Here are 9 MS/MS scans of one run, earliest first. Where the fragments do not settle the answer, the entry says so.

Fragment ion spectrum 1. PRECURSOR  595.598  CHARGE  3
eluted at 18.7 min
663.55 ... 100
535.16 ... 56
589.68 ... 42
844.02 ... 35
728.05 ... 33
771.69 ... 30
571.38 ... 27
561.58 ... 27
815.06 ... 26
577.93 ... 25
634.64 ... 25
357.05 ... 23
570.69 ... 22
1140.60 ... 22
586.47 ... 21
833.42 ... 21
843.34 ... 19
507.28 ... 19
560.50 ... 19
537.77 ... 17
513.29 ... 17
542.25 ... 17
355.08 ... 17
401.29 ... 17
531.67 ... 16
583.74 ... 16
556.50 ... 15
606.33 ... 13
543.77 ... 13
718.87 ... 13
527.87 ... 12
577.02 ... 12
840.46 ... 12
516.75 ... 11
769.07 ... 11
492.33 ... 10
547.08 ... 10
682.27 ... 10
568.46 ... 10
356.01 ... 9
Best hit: VGSSEGGAGGGEASSH[Carbamidomethyl]PER - likely, 70%
Ions assigned: {"y3": 401.29, "y5": 682.27, "y7": 840.46, "y10 2+": 542.25, "y11": 1140.60, "y11 2+": 570.69, "y12 2+": 606.33, "y13 2+": 634.64, "y14 2+": 663.55, "y15 2+": 728.05, "y16 2+": 771.69, "y17 2+": 815.06, "y18 2+": 843.34, "precursor-H2O 3+": 589.68}

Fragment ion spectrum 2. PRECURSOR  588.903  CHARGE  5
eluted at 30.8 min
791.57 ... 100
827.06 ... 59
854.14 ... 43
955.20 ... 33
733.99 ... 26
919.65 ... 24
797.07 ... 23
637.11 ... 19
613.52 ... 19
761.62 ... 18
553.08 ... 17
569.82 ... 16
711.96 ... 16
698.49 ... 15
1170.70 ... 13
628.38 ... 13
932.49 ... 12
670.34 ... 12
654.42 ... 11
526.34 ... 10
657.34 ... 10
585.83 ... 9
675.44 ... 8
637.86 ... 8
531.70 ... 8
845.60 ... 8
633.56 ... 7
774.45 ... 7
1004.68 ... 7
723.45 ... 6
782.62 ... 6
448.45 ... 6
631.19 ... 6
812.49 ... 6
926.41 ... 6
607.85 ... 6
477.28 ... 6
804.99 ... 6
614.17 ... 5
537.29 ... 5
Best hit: GKQYPTVSAVAMNAVDHPFGGSAKPGQPK isolated at M+1 - confident, 99%
Ions assigned: {"y5": 526.34, "y6": 654.42, "y8": 812.49, "y11 2+": 537.29, "y12": 1170.70, "y14 2+": 711.96, "y15 2+": 761.62, "y16 2+": 797.07, "y16 3+": 531.70, "y17 2+": 854.14, "y17 3+": 569.82, "y18 2+": 919.65, "y18 3+": 613.52, "y19 2+": 955.20, "y19 3+": 637.11, "y20 2+": 1004.68, "y20 3+": 670.34, "b4": 477.28, "b6": 675.44, "b7": 774.45, "b9": 932.49, "b6-H2O": 657.34}

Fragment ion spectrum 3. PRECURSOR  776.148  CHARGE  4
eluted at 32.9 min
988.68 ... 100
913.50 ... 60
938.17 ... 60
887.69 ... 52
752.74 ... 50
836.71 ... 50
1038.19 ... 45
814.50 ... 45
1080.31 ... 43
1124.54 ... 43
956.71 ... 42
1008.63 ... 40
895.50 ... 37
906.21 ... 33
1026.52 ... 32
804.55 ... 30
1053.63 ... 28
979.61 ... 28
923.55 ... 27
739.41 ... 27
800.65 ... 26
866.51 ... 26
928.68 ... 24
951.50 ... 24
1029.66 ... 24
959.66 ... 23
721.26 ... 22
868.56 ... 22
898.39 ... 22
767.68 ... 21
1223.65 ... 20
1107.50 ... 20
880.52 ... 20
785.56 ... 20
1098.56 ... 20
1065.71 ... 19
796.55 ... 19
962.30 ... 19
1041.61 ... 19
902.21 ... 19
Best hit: QLLQDTDVLVTTTGNVDVC[Carbamidomethyl]DKHM[Oxidation]LAAVK isolated at M+1 - probable, 90%
Ions assigned: {"y7": 785.56, "y15 2+": 836.71, "y16 2+": 887.69, "y17 2+": 938.17, "y18 2+": 988.68, "y19 2+": 1038.19, "b7": 814.50, "b9": 1026.52, "b15 2+": 800.65, "y8-H2O or b8-H2O": 895.50, "y8 or b8": 913.50}

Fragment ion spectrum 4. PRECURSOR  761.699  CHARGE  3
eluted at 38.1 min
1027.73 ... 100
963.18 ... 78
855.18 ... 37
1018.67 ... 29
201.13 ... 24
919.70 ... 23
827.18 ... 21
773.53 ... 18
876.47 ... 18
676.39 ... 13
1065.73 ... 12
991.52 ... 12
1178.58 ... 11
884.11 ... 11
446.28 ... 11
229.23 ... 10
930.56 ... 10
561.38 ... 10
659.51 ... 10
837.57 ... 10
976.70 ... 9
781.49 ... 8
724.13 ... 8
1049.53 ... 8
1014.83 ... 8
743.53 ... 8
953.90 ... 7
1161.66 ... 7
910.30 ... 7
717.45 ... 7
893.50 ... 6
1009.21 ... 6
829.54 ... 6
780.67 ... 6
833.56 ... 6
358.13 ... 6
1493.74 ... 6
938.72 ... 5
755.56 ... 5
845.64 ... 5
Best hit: DIESEYVERGLDSIDDSLAR isolated at M+1 - confident, 99%
Ions assigned: {"y4": 446.28, "y5": 561.38, "y6": 676.39, "y8": 876.47, "y9": 991.52, "y11": 1161.66, "y12 2+": 659.51, "y13 2+": 724.13, "y14 2+": 773.53, "y15 2+": 855.18, "y16 2+": 919.70, "y17 2+": 963.18, "y18 2+": 1027.73, "b2": 229.23, "b3": 358.13, "b10": 1178.58, "b13": 1493.74, "y18-H2O 2+": 1018.67, "a2": 201.13, "precursor-H2O 3+": 755.56}

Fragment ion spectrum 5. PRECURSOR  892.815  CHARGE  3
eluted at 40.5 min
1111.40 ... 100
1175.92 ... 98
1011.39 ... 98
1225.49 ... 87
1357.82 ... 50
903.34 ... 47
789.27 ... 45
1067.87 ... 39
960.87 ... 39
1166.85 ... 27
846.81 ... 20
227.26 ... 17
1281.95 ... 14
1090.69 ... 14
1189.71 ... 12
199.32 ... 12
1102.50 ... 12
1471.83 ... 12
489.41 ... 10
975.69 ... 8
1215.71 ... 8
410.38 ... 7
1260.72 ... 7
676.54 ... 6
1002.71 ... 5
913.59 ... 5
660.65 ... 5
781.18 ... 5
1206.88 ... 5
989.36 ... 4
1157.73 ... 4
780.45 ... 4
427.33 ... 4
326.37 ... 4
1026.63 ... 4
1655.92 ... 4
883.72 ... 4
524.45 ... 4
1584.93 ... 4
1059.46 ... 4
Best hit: ILVESLTDIDQELYLGAVVDRGTR isolated at M+1 - probable, 90%; ILVESLTDIDQ[Deamidated]ELYLGAVVDRGTR - unlikely, 10%
Deamidation and a 13C precursor both add about 1 Da.
Ions assigned, taking the likeliest candidate: {"y4": 489.41, "y11": 1206.88, "y12 2+": 660.65, "y14 2+": 789.27, "y15 2+": 846.81, "y16 2+": 903.34, "y17 2+": 960.87, "y18 2+": 1011.39, "y19 2+": 1067.87, "y20 2+": 1111.40, "y21 2+": 1175.92, "y22 2+": 1225.49, "y23 2+": 1281.95, "b2": 227.26, "b3": 326.37, "y9-NH3": 913.59, "y10-NH3": 1026.63, "y11-NH3": 1189.71, "y21-H2O 2+": 1166.85, "b5-H2O": 524.45, "a2": 199.32, "a4": 427.33, "y20-H2O 2+ or y20-NH3 2+": 1102.50}

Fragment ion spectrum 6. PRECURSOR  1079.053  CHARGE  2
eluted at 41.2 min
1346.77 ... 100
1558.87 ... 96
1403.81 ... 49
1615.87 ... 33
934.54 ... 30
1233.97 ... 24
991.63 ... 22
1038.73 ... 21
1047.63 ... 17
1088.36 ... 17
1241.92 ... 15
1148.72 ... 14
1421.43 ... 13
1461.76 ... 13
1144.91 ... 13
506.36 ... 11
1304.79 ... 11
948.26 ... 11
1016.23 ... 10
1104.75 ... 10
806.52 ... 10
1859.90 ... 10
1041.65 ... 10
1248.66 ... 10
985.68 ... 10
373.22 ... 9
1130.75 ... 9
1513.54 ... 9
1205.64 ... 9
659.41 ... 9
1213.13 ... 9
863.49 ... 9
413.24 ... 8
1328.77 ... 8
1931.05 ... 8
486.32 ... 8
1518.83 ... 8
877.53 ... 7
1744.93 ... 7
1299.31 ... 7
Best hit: ILADE[Carbamidomethyl]PDPTTLGAFWLANR - possible, 45%; ILADEPD[Carbamidomethyl]PTTLGAFWLANR - unlikely, 25%; ILAD[Carbamidomethyl]EPDPTTLGAFWLANR - unlikely, 5%
Too few site-determining ions to place the modification firmly.
Ions assigned, taking the likeliest candidate: {"y5": 659.41, "y6": 806.52, "y7": 877.53, "y8": 934.54, "y9": 1047.63, "y10": 1148.72, "y12": 1346.77, "y13": 1461.76, "y14": 1558.87, "y15": 1744.93, "y16": 1859.90, "y17": 1931.05, "b4": 413.24, "y10-H2O": 1130.75, "y12-H2O": 1328.77, "b9-H2O": 991.63, "b11-H2O": 1205.64}

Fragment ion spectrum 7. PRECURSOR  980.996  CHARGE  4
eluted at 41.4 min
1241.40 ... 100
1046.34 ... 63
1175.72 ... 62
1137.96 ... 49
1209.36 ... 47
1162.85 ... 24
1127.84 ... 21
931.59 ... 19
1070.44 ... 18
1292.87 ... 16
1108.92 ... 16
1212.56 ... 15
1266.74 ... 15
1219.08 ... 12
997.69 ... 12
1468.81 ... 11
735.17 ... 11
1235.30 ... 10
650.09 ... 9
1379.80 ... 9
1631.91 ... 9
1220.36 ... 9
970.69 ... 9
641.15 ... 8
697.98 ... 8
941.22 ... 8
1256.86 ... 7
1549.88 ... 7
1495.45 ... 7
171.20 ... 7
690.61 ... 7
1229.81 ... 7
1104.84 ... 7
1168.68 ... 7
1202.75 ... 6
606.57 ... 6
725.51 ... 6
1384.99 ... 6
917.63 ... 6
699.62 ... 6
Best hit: VVPTLSDALDR[Deamidated]LESVAYPLENERAQEAYGVESSIAK - unlikely, 30%; VVPTLSDALDRLESVAYPLEN[Deamidated]ERAQEAYGVESSIAK - unlikely, 5%
Too few site-determining ions to place the modification firmly.
Ions assigned, taking the likeliest candidate: {"y17 2+": 941.22, "y18 2+": 997.69, "y19 2+": 1046.34, "y19 3+": 697.98, "y20 2+": 1127.84, "y22 2+": 1212.56, "y30 3+": 1108.92, "y31 3+": 1137.96, "y32 3+": 1175.72, "y33 3+": 1209.36, "b11": 1168.68, "b25 2+": 1384.99, "b34 3+": 1235.30, "a2": 171.20, "y21 2+ or b32-H2O 3+": 1162.85}

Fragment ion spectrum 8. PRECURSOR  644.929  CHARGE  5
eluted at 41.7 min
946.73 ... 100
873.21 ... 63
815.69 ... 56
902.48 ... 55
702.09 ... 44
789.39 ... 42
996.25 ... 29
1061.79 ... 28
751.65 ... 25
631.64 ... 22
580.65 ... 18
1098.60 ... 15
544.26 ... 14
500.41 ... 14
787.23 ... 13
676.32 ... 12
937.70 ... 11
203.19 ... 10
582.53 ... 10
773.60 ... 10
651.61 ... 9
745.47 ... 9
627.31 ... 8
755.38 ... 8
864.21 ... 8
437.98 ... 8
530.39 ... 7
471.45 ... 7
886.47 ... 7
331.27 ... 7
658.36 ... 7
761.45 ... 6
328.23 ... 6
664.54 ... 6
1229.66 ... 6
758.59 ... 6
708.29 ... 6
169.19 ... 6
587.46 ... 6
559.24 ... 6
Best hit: FFEHDLIPVMVFDGAVTELKADEVADRR isolated at M+1 - confident, 99%
Ions assigned: {"y2": 331.27, "y6": 745.47, "y9 2+": 530.39, "y11 2+": 651.61, "y12 2+": 702.09, "y13 2+": 751.65, "y14 2+": 787.23, "y15 2+": 815.69, "y16 2+": 873.21, "y16 3+": 582.53, "y17 2+": 946.73, "y17 3+": 631.64, "y18 2+": 996.25, "y18 3+": 664.54, "y19 2+": 1061.79, "y19 3+": 708.29, "y21 3+": 773.60, "b5": 676.32, "b6": 789.39, "b7": 902.48, "b8 2+": 500.41, "b9": 1098.60, "b10": 1229.66, "y16-H2O 2+": 864.21, "y17-H2O 2+": 937.70, "a6": 761.45, "y15 3+ or b4-NH3": 544.26}

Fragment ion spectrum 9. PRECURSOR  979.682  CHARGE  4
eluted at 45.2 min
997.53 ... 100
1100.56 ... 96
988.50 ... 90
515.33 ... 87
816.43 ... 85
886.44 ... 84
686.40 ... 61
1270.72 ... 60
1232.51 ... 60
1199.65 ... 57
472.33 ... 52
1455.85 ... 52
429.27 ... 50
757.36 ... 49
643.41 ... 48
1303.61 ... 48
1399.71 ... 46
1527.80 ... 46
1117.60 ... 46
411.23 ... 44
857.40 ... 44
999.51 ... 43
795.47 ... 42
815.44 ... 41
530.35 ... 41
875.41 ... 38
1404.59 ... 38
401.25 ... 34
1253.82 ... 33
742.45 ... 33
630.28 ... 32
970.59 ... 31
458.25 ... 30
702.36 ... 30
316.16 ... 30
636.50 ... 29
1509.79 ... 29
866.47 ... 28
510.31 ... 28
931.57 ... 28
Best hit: ADVEDLVPIVEAGLDALDGDGDSDETADEGDGEDGPSVR isolated at M+1 - probable, 90%
Ions assigned: {"y4": 458.25, "y5": 515.33, "y6": 630.28, "y6 2+": 316.16, "y8": 816.43, "y9": 931.57, "y10": 988.50, "y11": 1117.60, "y12": 1232.51, "y13": 1303.61, "y14": 1404.59, "b5": 530.35, "b6": 643.41, "b7": 742.45, "b28 2+": 1399.71}

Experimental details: Conditions of this sample: run type: fraction series; organism: Candidatus Nanohaloarchaeum antarcticus with Halorubrum lacusprofundi (enrichment co-culture); material: cells (whole cell protein extract); extract: SDS-PAGE gel slice, in-gel trypsin digest; fraction: gel slice below 52 kDa. Digest: trypsin. The measurements were made on Orbitrap Fusion Lumos. Expect fragment mass errors of up to 0.5 m/z.